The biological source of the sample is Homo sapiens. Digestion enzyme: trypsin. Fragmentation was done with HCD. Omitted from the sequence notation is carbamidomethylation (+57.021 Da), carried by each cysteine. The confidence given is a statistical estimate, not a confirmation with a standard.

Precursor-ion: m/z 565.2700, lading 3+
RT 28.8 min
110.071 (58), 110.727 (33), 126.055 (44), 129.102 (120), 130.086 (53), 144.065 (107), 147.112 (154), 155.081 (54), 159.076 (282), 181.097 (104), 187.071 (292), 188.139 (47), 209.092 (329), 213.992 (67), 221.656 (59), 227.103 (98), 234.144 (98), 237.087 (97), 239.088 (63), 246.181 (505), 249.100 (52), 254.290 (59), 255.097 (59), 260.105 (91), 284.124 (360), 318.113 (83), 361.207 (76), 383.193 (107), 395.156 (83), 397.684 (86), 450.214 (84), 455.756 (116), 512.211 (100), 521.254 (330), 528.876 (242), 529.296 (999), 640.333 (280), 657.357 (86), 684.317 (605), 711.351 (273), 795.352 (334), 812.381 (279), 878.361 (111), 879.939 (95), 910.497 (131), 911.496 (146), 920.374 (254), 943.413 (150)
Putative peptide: [Acetyl]-ETGTEHSPGVQPADVK
Confidence: 90%
Calculated mass: 1692.7955 Da
Mass error: -4.3 ppm
Matched intensity: 47%
Source protein: Mth938 domain-containing protein (AAMDC, Q9H7C9)
Position in protein: 40-55
Residues whose order the peaks leave open: E1-T2, G3-S7, P8-V10, P12-A13
Annotated peaks: {"imm H": 110.071, "y1-H2O": 129.102, "y1-NH3": 130.086, "a1": 144.065, "y1": 147.112, "y2": 246.181, "b2-H2O": 255.097, "int PAD": 284.124, "y3": 361.207, "int PADV": 383.193, "y9^2": 455.756, "y5": 529.296, "y6-NH3": 640.333, "y6": 657.357, "y14^2": 711.351, "y9": 910.497, "y9 isotope": 911.496, "b9-H2O": 920.374}